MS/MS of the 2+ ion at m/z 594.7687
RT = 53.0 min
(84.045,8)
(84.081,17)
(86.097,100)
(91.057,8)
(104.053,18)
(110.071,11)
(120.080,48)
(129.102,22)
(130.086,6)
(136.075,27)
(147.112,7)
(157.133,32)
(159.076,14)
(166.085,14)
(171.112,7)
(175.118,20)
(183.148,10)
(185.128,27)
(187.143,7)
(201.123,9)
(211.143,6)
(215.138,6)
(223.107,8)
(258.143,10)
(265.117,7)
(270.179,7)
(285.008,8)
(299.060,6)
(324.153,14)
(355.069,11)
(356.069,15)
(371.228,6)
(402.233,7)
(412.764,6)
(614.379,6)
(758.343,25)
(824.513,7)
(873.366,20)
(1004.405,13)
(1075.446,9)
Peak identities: y1 at 175.118, y6 at 758.343, y7 at 873.366, y8 at 1004.405, y9 at 1075.446, b2 at 185.128, a2 at 157.133, immonium E-H2O at 84.045, immonium L/I at 86.097, immonium M at 104.053, immonium F at 120.080, immonium Y at 136.075
First choice: IAMDYGFSER
How sure: 99%
Modified residues: none
Calculated monoisotopic mass: 1187.5281 Da
Precursor error: -4.4 ppm
Protein: L-2-hydroxyglutarate oxidase (NITMOv2_3317, A0A0K2GFH2)
Precursor neutral mass: 1187.523 Da

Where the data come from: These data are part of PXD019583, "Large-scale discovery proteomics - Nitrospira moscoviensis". The sample under study is from Nitrospira moscoviensis. The sample: run type: fraction series; strain: M-1; genome: NZ_CP011801.1; material: cells; medium: NOB mineral salts medium with nitrite; setting: membrane bioreactor, steady state; extract: soluble protein fraction, high pH reversed-phase fractionated; fraction: high pH fraction 4. Peptides were generated by digestion with trypsin. Spectra from Q Exactive.